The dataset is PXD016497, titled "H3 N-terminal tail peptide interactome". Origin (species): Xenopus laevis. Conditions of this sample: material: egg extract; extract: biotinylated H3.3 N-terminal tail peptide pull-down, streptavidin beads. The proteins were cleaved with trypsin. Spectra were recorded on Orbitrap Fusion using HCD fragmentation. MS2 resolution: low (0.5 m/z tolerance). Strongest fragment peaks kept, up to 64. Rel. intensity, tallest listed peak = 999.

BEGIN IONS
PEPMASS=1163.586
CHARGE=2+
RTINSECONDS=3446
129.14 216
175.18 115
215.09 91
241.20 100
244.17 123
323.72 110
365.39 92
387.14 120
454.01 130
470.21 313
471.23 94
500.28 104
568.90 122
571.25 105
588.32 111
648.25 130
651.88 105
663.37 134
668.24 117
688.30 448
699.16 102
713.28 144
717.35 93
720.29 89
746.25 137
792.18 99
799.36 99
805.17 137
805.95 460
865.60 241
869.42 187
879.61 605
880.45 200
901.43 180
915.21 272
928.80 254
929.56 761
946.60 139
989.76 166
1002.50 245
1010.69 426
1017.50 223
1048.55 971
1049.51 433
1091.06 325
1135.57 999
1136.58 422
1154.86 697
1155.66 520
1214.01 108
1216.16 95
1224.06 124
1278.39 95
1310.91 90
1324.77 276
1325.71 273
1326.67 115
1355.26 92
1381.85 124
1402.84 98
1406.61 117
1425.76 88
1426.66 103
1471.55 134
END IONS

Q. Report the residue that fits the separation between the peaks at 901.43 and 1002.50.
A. Gap: 101.07 | Match: threonine (T) | Residue mass: 101.05

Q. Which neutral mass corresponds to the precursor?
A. 2325.157 Da; that is (m/z − 1.00728) times 2.

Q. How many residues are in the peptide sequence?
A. A total of 21 residues.

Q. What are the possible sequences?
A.
#1 RTELFVAAEGIHTGQFVYCGK, very high

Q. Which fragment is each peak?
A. p-H2O(2+) at 1154.86, b16(2+) at 879.61, b15(2+) at 805.95, b18(2+) at 1010.69, y4 at 470.21, b12 at 1324.77, b12 iso1 at 1325.71, y9 at 1002.50, b9 at 1017.50, a1 or y1-H2O at 129.14, y8 at 901.43, b3 at 387.14, b4 at 500.28, b2-NH3 at 241.20, b7-H2O at 799.36, y4 iso1 at 471.23, b13 at 1425.76

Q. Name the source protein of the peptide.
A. Large ribosomal subunit protein uL2 (rpl8, P41116), residues 72 to 92 (not unique: other genes encoding it, 1).

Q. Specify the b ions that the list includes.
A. b3, b4, b9, b12, b13, b15, b16 and b18.